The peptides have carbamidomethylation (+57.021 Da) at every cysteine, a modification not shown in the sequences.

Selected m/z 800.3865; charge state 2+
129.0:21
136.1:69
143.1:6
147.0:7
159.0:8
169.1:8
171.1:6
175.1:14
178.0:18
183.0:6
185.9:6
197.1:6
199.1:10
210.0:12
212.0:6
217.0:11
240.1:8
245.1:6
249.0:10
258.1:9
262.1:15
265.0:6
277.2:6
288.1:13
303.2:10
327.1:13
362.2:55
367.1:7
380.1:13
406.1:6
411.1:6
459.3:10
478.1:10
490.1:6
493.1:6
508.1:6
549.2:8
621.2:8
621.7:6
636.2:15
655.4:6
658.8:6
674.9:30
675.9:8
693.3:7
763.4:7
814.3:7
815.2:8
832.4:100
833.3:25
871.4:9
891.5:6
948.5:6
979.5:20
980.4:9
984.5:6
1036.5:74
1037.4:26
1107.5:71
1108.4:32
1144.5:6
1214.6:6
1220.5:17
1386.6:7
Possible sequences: {"DTYIAGFPVSASESR": "99%"}
Calculated mass: 1598.7577 Da; Precursor mass error: +0.5 ppm; Cleavages seen: 11 of 14; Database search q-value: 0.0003; Neutral mass: 1598.758 Da
Interpreted peaks: y1 (175.1), y2 (262.1), y4 (478.1), y5 (549.2), y6 (636.2), y8 (832.4), y9 (979.5), y9++ (490.1), y10 (1036.5), y11 (1107.5), y12 (1220.5), b2 (217.0), b3 (380.1), b4 (493.1), b6 (621.2), y2-NH3 (245.1), y8-H2O (814.3), y8-NH3 (815.2), b2-H2O (199.1), b3-H2O (362.2), imm(Y) (136.1), y8 isotope (833.3), y9 isotope (980.4), y10 isotope (1037.4), y11 isotope (1108.4)

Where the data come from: enzyme=trypsin. Peptide fragmentation: HCD. Fragments were measured at unit resolution, so match them within 0.5 m/z.